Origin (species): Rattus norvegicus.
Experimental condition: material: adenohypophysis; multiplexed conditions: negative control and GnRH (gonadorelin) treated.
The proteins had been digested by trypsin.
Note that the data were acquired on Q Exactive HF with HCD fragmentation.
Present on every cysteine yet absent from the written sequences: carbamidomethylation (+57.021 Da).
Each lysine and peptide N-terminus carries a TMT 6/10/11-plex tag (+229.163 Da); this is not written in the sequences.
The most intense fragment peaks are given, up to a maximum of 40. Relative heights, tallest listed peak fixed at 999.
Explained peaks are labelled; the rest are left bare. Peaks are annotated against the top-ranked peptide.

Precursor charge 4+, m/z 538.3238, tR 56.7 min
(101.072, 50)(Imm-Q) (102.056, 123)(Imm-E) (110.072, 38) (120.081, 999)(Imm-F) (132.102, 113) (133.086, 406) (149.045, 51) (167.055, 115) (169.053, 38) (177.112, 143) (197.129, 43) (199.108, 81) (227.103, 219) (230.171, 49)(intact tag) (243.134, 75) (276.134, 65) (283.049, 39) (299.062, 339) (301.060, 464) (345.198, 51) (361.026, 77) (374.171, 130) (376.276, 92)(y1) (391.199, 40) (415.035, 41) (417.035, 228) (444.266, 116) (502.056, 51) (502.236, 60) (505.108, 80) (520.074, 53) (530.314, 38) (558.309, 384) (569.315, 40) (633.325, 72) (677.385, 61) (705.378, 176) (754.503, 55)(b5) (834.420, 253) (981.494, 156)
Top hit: ILLANFLAQTEALM[+15.9949]K
Posterior probability: 60%
Also possible: -
Measured neutral mass: 2149.266 Da